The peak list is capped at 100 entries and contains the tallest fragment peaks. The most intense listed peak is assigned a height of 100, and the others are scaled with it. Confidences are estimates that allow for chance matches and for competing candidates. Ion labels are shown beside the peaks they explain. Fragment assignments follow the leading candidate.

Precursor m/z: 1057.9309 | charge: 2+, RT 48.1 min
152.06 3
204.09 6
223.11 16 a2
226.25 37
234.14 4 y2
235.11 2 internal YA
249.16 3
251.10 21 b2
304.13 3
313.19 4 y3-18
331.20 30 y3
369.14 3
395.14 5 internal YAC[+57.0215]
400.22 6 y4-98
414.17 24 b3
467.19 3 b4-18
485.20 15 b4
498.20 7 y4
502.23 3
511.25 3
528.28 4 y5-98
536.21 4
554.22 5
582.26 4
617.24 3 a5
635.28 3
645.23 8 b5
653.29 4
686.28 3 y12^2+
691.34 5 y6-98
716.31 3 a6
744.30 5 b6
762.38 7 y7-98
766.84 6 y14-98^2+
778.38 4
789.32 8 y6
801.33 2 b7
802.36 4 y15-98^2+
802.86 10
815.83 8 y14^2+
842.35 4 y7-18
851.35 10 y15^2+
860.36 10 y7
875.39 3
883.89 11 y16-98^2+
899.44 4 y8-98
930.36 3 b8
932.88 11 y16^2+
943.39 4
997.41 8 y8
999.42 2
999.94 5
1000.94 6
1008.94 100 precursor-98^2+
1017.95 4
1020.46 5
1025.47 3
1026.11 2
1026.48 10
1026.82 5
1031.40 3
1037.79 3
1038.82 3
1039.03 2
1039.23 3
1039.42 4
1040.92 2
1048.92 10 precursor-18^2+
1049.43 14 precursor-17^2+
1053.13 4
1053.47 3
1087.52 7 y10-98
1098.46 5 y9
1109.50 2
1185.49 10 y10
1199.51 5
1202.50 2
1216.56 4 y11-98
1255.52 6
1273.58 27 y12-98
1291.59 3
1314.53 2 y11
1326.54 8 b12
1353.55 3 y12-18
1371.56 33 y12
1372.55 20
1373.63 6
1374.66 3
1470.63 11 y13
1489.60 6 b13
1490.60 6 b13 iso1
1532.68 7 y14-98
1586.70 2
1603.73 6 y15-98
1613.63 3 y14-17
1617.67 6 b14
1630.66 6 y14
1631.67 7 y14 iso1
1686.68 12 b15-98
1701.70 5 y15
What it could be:
1. SYYAC[+57.0215]VGESTHAYQS[+79.9663]PSK [99%]
PTMs: carbamidomethylation on C5 and phosphorylation on S15
Chemical formula: C88H128N23O34PS
Error: +1.0 ppm
Backbone bonds with an ion: 15 of 17
Residues whose order the peaks leave open: S1-Y2, S17-K18

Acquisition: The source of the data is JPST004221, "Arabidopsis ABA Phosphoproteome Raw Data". Origin (species): Arabidopsis thaliana. Sample conditions: strain: Col-0; genotype: wild type; material: root; treatment: abscisic acid (ABA); dose: 50 µM; time: 0 min; extract: phosphopeptide enrichment (HAMMOC). Digestion of the proteins employed trypsin. Measured on Q Exactive (HCD).